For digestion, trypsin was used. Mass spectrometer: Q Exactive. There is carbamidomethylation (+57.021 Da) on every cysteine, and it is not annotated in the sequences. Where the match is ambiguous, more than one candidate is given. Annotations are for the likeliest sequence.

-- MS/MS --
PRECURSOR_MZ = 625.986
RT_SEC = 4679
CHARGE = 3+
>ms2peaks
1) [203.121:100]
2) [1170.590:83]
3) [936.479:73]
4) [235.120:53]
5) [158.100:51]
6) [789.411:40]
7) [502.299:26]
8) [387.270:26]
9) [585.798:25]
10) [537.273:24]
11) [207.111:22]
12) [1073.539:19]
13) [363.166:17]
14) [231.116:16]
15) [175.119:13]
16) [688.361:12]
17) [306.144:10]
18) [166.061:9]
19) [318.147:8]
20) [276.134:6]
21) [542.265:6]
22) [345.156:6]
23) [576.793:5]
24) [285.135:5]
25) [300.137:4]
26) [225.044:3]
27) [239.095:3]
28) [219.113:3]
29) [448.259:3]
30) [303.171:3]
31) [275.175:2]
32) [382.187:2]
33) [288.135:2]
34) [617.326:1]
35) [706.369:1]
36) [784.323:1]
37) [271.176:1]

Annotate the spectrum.
175.119 (y1 +R); 387.270 (y3 +VL); 502.299 (y4 +D); 617.326 (y5 +D); 688.361 (y6 +A); 789.411 (y7 +T); 936.479 (y8 +F); 1073.539 (y9 +H); 537.273 (y9(2+)); 1170.590 (y10 +P); 585.798 (y10(2+)); 231.116 (b2 +MV); 318.147 (b3 +S); 271.176 (y2-NH3); 576.793 (y10-H2O(2+)); 300.137 (b3-H2O); 203.121 (a2); 219.113 (int. FA); 235.120 (int. PH); 276.134 (int. FAG); 285.135 (int. HF); 288.135 (int. SFA-H2O); 306.144 (int. SFA); 363.166 (int. SFAG); 382.187 (int. PHF)

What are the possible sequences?
1. MVSFAGLPHFTADDVLR: 0.99

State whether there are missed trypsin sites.
Zero missed sites.

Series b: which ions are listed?
b2 and b3.